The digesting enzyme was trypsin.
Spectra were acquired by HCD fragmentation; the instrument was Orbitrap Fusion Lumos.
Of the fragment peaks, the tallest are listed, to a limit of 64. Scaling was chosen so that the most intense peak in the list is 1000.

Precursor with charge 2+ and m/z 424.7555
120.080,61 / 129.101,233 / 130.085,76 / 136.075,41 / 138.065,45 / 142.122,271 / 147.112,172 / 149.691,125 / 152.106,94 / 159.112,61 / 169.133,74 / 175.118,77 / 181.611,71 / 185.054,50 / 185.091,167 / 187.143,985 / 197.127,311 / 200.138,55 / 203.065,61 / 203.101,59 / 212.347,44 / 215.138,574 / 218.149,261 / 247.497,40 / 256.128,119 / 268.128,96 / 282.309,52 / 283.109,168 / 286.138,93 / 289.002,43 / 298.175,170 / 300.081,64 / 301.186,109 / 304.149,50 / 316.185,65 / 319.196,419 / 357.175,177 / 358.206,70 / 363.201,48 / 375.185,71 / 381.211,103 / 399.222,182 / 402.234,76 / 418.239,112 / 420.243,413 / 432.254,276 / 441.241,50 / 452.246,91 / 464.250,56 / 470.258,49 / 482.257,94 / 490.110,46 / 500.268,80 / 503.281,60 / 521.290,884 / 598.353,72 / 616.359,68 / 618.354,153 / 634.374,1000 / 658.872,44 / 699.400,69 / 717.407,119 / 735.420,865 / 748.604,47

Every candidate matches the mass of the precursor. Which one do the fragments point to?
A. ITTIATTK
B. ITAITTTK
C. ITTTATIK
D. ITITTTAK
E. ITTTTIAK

D, sequence ITITTTAK.

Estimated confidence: 99%
Assigned peaks:
129.101 → y1-H2O
130.085 → y1-NH3
147.112 → y1
185.091 → internal-TT-H2O
187.143 → a2
197.127 → b2-H2O
200.138 → y2-H2O
203.101 → internal-TT
215.138 → b2
218.149 → y2
286.138 → internal-TTT-H2O
298.175 → internal-TIT-H2O
301.186 → y3-H2O
304.149 → internal-TTT
316.185 → internal-TIT
319.196 → y3
375.185 → internal-TTTA
402.234 → y4-H2O
420.243 → y4
503.281 → y5-H2O
521.290 → y5
616.359 → y6-H2O
634.374 → y6
717.407 → y7-H2O
735.420 → y7